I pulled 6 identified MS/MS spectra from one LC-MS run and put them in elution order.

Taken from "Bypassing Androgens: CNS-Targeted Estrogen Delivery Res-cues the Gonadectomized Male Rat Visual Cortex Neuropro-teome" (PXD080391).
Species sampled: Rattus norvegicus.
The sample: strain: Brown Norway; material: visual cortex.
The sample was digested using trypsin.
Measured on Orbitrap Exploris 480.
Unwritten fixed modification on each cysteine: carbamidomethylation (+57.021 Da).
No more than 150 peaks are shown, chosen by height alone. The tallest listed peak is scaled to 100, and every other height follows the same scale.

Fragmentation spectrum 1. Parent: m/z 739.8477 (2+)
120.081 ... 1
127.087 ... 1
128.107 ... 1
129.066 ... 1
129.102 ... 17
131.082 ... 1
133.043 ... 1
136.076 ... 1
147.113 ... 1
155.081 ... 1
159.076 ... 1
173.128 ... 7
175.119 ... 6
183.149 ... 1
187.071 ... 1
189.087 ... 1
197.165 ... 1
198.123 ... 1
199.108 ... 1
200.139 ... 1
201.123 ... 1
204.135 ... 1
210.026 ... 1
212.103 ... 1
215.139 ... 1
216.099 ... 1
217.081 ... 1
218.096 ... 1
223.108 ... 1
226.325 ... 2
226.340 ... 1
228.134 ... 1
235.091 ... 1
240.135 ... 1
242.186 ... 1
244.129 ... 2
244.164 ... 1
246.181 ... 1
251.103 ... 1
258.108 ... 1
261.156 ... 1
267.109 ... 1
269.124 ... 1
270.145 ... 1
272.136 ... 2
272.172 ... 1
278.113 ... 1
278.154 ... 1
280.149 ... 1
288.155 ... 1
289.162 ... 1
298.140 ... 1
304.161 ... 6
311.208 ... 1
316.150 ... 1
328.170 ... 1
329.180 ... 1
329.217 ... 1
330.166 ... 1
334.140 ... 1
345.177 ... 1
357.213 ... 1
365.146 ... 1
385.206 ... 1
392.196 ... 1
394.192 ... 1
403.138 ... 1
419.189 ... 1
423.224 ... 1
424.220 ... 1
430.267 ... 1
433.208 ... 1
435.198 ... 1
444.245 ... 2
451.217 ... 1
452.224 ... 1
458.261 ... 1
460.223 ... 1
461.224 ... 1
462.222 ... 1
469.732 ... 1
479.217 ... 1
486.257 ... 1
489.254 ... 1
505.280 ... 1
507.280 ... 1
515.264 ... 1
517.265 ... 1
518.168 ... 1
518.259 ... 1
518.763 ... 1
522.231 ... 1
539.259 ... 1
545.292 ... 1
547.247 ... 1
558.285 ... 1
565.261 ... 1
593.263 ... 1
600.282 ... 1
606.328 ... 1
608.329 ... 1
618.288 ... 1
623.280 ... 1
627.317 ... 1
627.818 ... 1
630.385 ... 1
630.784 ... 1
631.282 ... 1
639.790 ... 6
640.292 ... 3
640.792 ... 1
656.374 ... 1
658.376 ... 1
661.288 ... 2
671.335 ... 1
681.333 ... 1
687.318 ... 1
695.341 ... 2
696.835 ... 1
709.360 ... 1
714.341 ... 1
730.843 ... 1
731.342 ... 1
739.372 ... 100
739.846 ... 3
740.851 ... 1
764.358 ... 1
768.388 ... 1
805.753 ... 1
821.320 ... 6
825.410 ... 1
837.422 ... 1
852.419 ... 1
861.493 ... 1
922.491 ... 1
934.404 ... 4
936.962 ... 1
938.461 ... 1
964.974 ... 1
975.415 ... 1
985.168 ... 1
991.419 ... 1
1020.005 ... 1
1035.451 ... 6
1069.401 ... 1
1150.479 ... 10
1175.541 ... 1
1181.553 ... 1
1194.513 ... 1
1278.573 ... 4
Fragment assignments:
| m/z | ion |
|---|---|
| 133.043 | imm. C(cam) |
| 173.128 | a2 |
| 175.119 | y1 |
| 189.087 | int(DT-CO) |
| 201.123 | b2 |
| 215.139 | int(TI) |
| 217.081 | int(DT) |
| 242.186 | int(IK) |
| 244.129 | int(KD) |
| 304.161 | y2 |
| 311.208 | b3-H2O |
| 329.217 | b3 |
| 330.166 | int(DTI) |
| 345.177 | int(KDT) |
| 357.213 | int(IKD) |
| 403.138 | int(CNQ) |
| 419.189 | y3 |
| 444.245 | b4 |
| 458.261 | int(IKDT) |
| 518.168 | int(CNQD) |
| 545.292 | b5 |
| 547.247 | y4 |
| 630.385 | a6 |
| 630.784 | y10-H2O++ |
| 631.282 | y10-NH3++ |
| 639.790 | y10++ |
| 640.292 | y10++ isotope |
| 640.792 | y10++ 2nd isotope |
| 658.376 | b6 |
| 661.288 | y5 |
| 730.843 | parent-H2O++ |
| 731.342 | parent-NH3++ |
| 739.846 | parent++ |
| 821.320 | y6 |
| 934.404 | y7 |
| 1035.451 | y8 |
| 1150.479 | y9 |
| 1175.541 | b10 |
| 1278.573 | y10 |
Candidate: SIKDTICNQDER, probability 0.99
Elemental formula: C58H99N19O24S; Share of listed intensity explained: 32%; Cleavages seen: 10 of 11; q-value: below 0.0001; Neutral mass: 1477.681 Da

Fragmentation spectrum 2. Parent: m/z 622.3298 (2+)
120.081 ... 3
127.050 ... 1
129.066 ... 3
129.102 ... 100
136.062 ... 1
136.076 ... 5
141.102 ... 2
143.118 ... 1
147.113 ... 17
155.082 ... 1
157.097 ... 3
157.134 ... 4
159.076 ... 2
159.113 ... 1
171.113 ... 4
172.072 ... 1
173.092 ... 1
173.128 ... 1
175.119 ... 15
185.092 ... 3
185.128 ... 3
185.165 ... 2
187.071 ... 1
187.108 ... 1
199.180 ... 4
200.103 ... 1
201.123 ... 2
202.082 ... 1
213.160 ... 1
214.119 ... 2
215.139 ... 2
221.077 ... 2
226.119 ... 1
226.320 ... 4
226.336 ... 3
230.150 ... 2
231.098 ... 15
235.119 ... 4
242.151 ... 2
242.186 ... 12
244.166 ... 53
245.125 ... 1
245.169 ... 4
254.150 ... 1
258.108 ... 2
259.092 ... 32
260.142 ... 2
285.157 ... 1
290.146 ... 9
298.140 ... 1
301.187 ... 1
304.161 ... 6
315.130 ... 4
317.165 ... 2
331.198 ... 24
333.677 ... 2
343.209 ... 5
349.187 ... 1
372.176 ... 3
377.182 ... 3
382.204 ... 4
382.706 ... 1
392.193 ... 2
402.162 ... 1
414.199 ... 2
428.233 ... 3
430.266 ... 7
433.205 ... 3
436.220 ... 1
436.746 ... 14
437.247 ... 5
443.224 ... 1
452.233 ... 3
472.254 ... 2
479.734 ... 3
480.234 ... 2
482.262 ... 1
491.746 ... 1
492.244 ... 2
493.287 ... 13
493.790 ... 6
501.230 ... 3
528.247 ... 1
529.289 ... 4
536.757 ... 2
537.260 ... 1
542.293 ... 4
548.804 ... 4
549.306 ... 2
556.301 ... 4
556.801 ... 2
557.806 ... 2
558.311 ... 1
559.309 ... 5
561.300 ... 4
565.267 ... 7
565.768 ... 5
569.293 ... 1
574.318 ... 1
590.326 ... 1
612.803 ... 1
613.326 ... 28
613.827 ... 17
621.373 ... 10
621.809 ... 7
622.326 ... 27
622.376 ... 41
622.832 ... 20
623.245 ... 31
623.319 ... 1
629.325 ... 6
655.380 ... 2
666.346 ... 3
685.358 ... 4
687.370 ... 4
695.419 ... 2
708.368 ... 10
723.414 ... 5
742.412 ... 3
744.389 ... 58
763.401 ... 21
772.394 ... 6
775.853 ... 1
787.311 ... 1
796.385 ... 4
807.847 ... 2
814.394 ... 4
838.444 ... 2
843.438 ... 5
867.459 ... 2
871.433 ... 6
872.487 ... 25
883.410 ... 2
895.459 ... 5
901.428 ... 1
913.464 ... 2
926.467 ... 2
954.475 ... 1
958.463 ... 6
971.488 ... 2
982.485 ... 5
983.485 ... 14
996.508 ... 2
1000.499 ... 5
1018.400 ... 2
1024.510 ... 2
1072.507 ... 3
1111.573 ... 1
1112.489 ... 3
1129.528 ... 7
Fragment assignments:
| m/z | ion |
|---|---|
| 129.102 | y1-H2O |
| 147.113 | y1 |
| 242.186 | b2 |
| 244.166 | y2 |
| 245.169 | y2 isotope |
| 430.266 | b4 |
| 491.746 | b9-H2O++ |
| 613.326 | parent-H2O++ |
| 613.827 | parent-H2O++ isotope |
| 622.326 | parent++ |
| 622.832 | parent++ isotope |
| 796.385 | y7-H2O |
| 814.394 | y7 |
| 883.410 | y8-H2O |
| 901.428 | y8 |
| 982.485 | b9-H2O |
| 1000.499 | b9 |
Candidate: KITSPTENEPK, probability 0.90
Elemental formula: C53H90N14O20; Share of listed intensity explained: 32%; Cleavages seen: 5 of 10; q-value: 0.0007; Neutral mass: 1242.645 Da
Further peaks fit a co-eluting peptide: IGNSYFKEER, 2+, precursor 621.81. Ions: b2 171.113, y1 175.119, b3 285.157, y2 304.161, y3 433.205, y4 561.300, y5 708.368, y6 871.433, y7 958.463, y8 1072.507, y9 1129.528

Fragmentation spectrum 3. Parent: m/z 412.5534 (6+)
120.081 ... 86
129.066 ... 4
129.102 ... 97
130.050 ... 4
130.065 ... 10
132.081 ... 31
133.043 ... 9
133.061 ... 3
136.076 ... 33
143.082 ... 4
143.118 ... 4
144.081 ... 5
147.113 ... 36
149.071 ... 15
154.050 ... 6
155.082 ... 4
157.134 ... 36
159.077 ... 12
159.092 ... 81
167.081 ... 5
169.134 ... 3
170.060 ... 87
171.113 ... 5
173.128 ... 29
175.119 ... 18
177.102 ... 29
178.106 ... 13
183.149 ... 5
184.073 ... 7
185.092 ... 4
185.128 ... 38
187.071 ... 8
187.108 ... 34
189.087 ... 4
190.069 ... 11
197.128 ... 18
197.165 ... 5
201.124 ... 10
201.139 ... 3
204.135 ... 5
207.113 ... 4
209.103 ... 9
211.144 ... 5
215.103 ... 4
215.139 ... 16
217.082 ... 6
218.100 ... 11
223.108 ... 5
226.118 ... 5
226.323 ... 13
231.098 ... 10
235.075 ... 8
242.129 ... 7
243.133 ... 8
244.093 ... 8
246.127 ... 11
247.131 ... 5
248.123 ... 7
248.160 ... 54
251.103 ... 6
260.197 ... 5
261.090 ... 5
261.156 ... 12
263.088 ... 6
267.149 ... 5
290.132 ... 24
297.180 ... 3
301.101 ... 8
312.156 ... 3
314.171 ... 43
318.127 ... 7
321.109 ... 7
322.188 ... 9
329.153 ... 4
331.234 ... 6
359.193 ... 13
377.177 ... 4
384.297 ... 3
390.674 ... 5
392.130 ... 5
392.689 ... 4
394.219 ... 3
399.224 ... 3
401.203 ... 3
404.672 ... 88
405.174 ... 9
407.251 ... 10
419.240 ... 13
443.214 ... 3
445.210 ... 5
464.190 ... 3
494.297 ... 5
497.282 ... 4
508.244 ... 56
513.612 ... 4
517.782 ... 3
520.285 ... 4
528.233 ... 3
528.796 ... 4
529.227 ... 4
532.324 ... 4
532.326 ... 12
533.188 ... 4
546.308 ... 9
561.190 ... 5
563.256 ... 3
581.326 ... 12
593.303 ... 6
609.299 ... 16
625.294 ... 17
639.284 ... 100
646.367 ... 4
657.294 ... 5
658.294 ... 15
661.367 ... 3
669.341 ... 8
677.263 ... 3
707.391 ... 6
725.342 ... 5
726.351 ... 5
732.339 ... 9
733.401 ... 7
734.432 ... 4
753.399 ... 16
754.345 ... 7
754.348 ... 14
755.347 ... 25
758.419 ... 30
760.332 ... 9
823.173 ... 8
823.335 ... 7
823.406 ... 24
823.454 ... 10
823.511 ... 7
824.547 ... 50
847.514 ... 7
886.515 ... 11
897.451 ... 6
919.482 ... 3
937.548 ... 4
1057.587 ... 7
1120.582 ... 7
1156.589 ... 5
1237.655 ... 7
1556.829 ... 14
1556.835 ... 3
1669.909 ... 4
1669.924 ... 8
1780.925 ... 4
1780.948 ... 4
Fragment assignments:
| m/z | ion |
|---|---|
| 129.102 | y1-H2O |
| 147.113 | y1 |
| 157.134 | a2 |
| 185.128 | b2 |
| 261.156 | y2 |
| 314.171 | b3 |
| 445.210 | b4 |
| 497.282 | y4 |
| 823.406 | y7 |
| 919.482 | y17-H2O++ |
| 1156.589 | y10 |
| 1556.829 | y14 |
| 1669.924 | y15 |
| 1780.948 | y16-H2O |
Candidate: AIEMLGGELGSKKPVHPNDHVNK, probability 0.90
Elemental formula: C107H176N32O33S; Share of listed intensity explained: 16%; Cleavages seen: 10 of 22; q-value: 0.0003; Neutral mass: 2469.277 Da

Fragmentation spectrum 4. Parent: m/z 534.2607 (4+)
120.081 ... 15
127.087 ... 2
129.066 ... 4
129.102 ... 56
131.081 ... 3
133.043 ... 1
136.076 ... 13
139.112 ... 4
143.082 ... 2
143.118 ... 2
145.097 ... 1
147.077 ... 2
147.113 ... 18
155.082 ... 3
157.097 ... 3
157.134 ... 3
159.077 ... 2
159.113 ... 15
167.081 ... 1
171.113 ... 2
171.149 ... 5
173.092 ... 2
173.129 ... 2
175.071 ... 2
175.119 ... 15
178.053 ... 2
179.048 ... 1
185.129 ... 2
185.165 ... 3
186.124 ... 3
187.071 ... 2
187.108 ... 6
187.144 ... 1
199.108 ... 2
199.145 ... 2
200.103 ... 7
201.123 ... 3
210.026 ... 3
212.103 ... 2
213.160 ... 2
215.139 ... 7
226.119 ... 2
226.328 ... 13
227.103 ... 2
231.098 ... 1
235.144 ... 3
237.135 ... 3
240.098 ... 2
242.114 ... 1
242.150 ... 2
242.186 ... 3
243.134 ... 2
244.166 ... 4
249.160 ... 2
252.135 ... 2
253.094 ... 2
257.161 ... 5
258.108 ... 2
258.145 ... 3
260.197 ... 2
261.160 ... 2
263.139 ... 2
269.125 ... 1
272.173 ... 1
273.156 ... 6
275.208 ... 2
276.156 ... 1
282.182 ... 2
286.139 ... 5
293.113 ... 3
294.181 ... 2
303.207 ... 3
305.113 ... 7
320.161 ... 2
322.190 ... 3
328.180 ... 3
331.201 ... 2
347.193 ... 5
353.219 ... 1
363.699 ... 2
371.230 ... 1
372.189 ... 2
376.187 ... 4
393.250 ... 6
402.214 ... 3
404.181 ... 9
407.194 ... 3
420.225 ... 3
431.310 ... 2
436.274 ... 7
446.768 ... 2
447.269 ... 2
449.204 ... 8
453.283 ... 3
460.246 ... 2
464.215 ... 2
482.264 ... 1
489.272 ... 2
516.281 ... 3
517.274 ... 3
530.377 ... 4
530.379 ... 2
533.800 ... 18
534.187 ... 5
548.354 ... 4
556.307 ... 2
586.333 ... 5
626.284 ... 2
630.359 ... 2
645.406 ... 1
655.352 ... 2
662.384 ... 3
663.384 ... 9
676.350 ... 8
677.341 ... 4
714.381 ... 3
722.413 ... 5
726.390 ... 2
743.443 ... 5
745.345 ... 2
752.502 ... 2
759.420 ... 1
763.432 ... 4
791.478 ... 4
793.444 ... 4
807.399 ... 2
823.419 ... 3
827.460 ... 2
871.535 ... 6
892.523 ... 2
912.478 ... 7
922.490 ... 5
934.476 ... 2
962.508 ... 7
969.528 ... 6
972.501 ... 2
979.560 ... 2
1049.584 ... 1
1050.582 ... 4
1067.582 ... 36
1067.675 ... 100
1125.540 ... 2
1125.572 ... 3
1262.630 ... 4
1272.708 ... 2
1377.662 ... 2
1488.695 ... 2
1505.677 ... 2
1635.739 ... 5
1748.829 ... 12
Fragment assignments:
| m/z | ion |
|---|---|
| 136.076 | imm. Y |
| 175.119 | y1 |
| 200.103 | b2 |
| 269.125 | b3-H2O |
| 431.310 | y3 |
| 482.264 | b5-NH3 |
| 530.377 | y4 |
| 645.406 | y5 |
| 745.345 | y12-NH3++ |
| 962.508 | y8 |
| 1125.572 | y9 |
| 1262.630 | y10 |
| 1377.662 | y11 |
| 1488.695 | y12-H2O |
| 1635.739 | y13 |
| 1748.829 | y14 |
Candidate: AQSVLEEDHYGMEDVKKR, probability 0.90
Elemental formula: C90H144N26O32S; Share of listed intensity explained: 11%; Cleavages seen: 11 of 17; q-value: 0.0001; Neutral mass: 2133.014 Da
Further peaks fit a co-eluting peptide: SSTKDLLFR, 2+, precursor 533.80. Ions: b2 175.071, y2 322.190, y4 548.354, y5 663.384, y6 791.478, y7 892.523, y8 979.560

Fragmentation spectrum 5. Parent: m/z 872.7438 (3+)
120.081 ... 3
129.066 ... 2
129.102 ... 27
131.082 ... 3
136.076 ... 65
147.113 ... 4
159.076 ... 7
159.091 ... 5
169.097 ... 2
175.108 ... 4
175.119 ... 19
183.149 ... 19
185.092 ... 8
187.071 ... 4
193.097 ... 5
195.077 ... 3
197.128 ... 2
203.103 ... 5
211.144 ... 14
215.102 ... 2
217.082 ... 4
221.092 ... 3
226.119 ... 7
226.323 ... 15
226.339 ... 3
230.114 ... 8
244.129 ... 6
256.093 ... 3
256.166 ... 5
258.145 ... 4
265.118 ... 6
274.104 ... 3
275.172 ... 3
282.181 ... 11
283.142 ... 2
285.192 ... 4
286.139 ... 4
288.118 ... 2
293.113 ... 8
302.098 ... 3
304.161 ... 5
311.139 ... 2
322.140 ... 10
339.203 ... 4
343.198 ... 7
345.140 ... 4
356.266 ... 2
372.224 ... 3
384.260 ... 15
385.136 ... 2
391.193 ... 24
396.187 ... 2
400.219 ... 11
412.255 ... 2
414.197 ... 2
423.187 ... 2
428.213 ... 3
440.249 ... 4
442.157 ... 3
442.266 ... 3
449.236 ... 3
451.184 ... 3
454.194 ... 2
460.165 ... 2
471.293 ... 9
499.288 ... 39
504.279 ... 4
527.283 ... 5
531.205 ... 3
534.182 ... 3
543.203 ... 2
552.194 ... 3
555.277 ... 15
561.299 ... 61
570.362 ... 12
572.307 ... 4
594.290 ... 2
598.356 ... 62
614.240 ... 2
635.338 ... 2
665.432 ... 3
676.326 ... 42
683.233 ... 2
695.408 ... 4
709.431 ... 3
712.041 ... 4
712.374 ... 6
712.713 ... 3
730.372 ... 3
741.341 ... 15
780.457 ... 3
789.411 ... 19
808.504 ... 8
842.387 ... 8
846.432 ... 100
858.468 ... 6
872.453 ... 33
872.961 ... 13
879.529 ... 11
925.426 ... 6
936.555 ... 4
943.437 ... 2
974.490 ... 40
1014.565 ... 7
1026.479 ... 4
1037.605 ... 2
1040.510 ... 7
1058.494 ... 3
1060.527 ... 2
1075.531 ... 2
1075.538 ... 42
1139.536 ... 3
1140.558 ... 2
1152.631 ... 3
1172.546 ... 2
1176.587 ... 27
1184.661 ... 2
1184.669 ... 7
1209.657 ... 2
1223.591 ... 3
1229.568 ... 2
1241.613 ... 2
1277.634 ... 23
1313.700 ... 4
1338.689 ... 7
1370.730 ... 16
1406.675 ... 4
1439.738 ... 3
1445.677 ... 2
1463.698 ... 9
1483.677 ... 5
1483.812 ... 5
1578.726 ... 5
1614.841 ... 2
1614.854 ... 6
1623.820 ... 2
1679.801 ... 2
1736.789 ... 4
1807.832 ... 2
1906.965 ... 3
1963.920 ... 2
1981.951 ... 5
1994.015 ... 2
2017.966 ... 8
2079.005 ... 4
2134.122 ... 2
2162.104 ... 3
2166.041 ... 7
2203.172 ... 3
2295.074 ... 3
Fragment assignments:
| m/z | ion |
|---|---|
| 129.102 | y1-H2O |
| 131.082 | a2 |
| 136.076 | imm. Y |
| 147.113 | y1 |
| 159.076 | b2 |
| 258.145 | y2-NH3 |
| 275.172 | y2 |
| 322.140 | b3 |
| 423.187 | a4 |
| 451.184 | b4 |
| 730.372 | y6 |
| 858.468 | y7 |
| 1014.565 | y9 |
| 1139.536 | y21-NH3++ |
| 1184.669 | y11 |
| 1229.568 | y22++ |
| 1313.700 | y12 |
| 1370.730 | y13 |
| 1483.812 | y14 |
| 1614.854 | y15 |
| 1906.965 | y17 |
| 2079.005 | y19 |
| 2166.041 | y20 |
| 2295.074 | y21 |
Candidate: TGYESGDYEMLGEGLGVKETPQQK, probability 0.98
Elemental formula: C112H174N28O42S; Share of listed intensity explained: 16%; Cleavages seen: 15 of 23; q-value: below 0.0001; Neutral mass: 2615.210 Da

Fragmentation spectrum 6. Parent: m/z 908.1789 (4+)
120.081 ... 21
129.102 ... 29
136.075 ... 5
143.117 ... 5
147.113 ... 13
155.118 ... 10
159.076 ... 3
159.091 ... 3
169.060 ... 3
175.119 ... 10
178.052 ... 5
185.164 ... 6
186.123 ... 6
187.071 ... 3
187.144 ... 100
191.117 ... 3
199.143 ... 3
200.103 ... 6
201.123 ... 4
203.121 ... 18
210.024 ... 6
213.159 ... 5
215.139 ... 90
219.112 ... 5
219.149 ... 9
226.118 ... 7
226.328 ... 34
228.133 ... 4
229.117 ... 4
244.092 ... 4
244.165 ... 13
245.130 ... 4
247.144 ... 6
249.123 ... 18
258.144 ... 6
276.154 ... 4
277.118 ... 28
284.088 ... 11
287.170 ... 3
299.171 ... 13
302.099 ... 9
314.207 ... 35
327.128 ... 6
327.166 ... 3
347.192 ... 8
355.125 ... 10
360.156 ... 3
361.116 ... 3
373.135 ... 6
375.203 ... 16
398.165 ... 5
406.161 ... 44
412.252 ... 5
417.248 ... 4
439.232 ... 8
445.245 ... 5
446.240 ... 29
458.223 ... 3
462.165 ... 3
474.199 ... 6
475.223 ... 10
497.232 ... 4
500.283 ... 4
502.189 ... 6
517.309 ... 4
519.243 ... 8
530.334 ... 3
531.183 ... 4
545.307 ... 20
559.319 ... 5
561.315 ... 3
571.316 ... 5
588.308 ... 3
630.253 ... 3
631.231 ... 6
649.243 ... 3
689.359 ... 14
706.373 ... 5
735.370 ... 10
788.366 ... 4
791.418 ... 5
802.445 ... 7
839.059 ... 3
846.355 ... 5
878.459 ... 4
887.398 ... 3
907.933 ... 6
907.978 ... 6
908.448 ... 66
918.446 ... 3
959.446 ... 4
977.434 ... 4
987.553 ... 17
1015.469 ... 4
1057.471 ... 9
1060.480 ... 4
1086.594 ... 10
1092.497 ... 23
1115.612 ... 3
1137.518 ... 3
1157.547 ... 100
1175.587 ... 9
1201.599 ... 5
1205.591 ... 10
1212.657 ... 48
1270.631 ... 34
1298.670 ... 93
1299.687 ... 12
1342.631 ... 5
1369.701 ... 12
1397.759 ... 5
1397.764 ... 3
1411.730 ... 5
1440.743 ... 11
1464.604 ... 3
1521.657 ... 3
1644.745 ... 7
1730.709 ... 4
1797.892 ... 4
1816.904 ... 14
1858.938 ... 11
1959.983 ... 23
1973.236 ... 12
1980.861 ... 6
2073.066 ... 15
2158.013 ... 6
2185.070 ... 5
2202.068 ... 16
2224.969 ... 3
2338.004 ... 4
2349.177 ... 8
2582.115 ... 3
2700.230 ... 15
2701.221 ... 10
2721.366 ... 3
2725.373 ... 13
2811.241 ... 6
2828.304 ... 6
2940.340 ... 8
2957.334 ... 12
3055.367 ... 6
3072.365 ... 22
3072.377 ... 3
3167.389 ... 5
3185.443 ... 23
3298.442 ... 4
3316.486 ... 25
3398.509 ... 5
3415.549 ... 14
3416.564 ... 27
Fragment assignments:
| m/z | ion |
|---|---|
| 129.102 | y1-H2O |
| 147.113 | y1 |
| 187.144 | a2 |
| 215.139 | b2 |
| 258.144 | y2-H2O |
| 276.154 | y2 |
| 314.207 | b3 |
| 347.192 | y3 |
| 360.156 | int(MLD) |
| 445.245 | b4 |
| 458.223 | y4-H2O |
| 735.370 | y6 |
| 887.398 | y15++ |
| 1092.497 | y9 |
| 1205.591 | y10 |
| 1342.631 | y11 |
| 1644.745 | y14 |
| 2158.013 | y18 |
| 2700.230 | y23 |
| 2701.221 | y23 isotope |
| 2811.241 | y24-NH3 |
| 2828.304 | y24 |
| 2957.334 | y25 |
| 3072.365 | y26 |
| 3185.443 | y27 |
| 3316.486 | y28 |
| 3398.509 | y29-NH3 |
| 3415.549 | y29 |
| 3416.564 | y29 isotope |
Candidate: TLVMLDEQGEQLDRVEEGMNHINQDMKEAEK, probability 0.99
Elemental formula: C149H245N43O56S3; Share of listed intensity explained: 30%; Cleavages seen: 17 of 30; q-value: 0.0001; Neutral mass: 3628.686 Da
Further peaks fit a co-eluting peptide: EGDAFELTCEATGKPQPVMVTWVR, 3+, precursor 907.77. Ions: y1 175.119, b2 187.071, b3 302.099, b4 373.135, y4 561.315, b6 649.243, y6 791.418, y10 1212.657, y12 1397.764, y16 1858.938, y17 1959.983, y18 2073.066, y20 2349.177